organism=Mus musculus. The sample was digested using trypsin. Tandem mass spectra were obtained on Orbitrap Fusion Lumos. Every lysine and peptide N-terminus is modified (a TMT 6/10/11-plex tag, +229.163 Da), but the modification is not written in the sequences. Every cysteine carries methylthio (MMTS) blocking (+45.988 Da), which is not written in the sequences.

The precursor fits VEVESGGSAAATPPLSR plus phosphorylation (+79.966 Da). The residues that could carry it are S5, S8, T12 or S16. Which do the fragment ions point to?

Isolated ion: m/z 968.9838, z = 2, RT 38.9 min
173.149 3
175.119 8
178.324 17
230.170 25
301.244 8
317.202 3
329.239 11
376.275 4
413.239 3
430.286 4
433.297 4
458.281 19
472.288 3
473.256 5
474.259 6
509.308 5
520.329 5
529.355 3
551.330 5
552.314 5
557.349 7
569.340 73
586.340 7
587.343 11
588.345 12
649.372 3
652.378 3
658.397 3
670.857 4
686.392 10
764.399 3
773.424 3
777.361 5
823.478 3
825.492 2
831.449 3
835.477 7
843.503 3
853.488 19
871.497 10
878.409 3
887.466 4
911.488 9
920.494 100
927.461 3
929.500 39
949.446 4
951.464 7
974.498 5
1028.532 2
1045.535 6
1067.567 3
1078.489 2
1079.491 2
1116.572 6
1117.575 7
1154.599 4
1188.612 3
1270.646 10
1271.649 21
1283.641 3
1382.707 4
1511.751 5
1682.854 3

The modification is assigned to T12: VEVESGGSAAAT[Phospho]PPLSR. b8 at 974.498, b9 at 1045.535 and b10 at 1116.572: consistent with T12, not with S8. A modification at T12 accounts for y4 at 472.288 and y5 at 569.340, whereas one at S16 does not. The fragment evidence, b8 at 974.498, b9 at 1045.535 and b10 at 1116.572, agrees with T12 but not with S5.

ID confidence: 99%
Interpreted peaks:
- y1, 175.119
- whole tag, 230.170
- a1, 301.244
- b1, 329.239
- a2, 430.286
- b2, 458.281
- y4, 472.288
- a3, 529.355
- y5-H2O, 551.330
- y5-NH3, 552.314
- b3, 557.349
- y5, 569.340
- y6-H3PO4, 652.378
- a4, 658.397
- b4, 686.392
- b5, 773.424
- b7, 887.466
- b8, 974.498
- b9, 1045.535
- b10, 1116.572
- b10 isotope, 1117.575
- b12-H3PO4, 1270.646